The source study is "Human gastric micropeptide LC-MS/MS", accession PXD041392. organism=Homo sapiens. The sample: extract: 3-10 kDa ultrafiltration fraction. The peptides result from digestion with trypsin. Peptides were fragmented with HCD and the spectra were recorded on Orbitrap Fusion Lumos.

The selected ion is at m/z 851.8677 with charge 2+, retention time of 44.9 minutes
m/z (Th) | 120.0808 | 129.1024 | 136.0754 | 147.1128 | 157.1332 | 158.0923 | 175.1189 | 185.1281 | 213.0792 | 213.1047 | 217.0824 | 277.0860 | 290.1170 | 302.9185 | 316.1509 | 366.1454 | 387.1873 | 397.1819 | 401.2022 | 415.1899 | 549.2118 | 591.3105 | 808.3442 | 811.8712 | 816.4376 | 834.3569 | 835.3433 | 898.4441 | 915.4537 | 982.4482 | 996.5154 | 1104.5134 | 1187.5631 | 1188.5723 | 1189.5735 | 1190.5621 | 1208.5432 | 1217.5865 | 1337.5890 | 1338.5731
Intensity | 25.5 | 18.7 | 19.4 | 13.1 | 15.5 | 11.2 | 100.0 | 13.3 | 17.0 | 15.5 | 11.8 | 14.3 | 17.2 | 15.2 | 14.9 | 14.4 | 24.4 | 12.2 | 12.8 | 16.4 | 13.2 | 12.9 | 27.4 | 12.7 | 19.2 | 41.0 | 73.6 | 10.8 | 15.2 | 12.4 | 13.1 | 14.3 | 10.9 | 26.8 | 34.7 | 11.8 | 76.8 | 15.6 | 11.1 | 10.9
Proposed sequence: FAM[Oxidation]EPEEFDSDTLR [0.90]
Formula: C73H107N17O28S | Calculated mass: 1701.7192 Da | Precursor error: +1.0 ppm | Explained intensity: 30% | Backbone bonds with an ion: 5 of 13 | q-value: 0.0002 | Protein match: Protein disulfide-isomerase A4 (PDIA4, P13667) | Residues: 486-499 | Protein's organism: Homo sapiens | Precursor neutral mass: 1701.721 Da | Order not fixed by the main ion series: F1-M3, P5-E6, E7-D9, S10-L13
Interpreted peaks:
120.08	immonium F
158.09	y1-NH3
175.12	y1
366.15	b3
591.31	y5
982.45	y8
1208.54	y10
1337.59	y11